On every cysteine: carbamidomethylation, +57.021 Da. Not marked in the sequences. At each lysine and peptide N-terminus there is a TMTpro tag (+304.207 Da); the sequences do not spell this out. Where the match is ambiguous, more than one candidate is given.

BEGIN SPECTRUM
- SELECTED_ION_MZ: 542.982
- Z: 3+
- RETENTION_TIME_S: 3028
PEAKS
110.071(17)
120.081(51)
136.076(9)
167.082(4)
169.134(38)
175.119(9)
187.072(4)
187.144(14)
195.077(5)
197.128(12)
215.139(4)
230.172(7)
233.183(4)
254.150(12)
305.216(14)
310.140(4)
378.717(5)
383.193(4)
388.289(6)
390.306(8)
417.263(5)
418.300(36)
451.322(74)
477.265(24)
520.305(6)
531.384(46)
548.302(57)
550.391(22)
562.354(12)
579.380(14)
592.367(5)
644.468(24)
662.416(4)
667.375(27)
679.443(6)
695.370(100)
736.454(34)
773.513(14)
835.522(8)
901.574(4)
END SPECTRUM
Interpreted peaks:
120.081 immonium F
169.134 internal PV-CO
187.072 internal DA
197.128 internal PV
254.150 internal PVG
305.216 cleaved tag
383.193 internal PVGE
451.322 y1
477.265 b2
520.305 a3
548.302 b3
550.391 y2
667.375 a4
695.370 b4
736.454 y4
835.522 y5
Shortlist:
* GDAFPVGEVK 99%
Formula: C62[13C]14H121N13[15N]4O21; Monoisotopic mass: 1625.9274 Da; Bond coverage: 7 of 9; Organism: Homo sapiens

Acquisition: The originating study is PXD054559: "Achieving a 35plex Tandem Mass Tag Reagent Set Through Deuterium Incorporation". Organism of origin: Homo sapiens. The sample: material: cells. Protease for the digest: trypsin. Fragmentation method: HCD.